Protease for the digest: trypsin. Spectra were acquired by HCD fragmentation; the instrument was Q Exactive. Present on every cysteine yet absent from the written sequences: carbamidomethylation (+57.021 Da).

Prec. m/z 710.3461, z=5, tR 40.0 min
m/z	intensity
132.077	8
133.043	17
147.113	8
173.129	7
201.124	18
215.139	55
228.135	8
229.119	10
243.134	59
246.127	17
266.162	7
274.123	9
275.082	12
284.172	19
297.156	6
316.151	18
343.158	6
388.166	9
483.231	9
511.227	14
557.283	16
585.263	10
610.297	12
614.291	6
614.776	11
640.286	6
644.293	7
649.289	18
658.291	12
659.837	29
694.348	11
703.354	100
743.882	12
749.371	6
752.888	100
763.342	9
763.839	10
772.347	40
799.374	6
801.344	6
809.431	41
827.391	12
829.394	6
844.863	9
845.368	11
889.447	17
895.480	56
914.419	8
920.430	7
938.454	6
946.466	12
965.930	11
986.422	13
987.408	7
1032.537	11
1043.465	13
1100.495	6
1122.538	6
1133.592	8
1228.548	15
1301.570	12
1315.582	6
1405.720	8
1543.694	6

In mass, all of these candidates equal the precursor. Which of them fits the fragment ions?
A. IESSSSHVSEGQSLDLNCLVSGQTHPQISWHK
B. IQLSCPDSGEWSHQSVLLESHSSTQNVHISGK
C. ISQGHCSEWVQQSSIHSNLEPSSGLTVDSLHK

Best fit: A
Matched b and y ions: 24 for A, 1 for B and 4 for C.

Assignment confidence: 99%
Labelled peaks: 133.04 = imm(C(cam)), 147.11 = y1+, 173.13 = int SL-CO, 201.12 = int SL, 215.14 = a2+, 228.14 = int LN, 229.12 = int LD, 243.13 = b2+, 246.13 = int CL-CO, 266.16 = y2-H2O+, 274.12 = int CL, 275.08 = int NC, 284.17 = y2+, 316.15 = int VSE, 388.17 = int LNC, 557.28 = y4+, 614.78 = b12++, 649.29 = b13-H2O++, 658.29 = b13++, 659.84 = y11++, 694.35 = y12-H2O++, 703.35 = y12++, 743.88 = y13-H2O++, 749.37 = int PQISWH, 752.89 = y13++, 763.34 = b15-H2O++, 763.84 = b15-NH3++, 772.35 = b15++, 809.43 = y14++, 827.39 = b8+, 889.45 = y15++, 895.48 = y7+, 914.42 = b9+, 946.47 = y16++, 965.93 = b18++, 1032.54 = y8+, 1043.47 = b10+, 1100.50 = b11+, 1133.59 = y9+, 1228.55 = b12+, 1315.58 = b13+, 1543.69 = b15+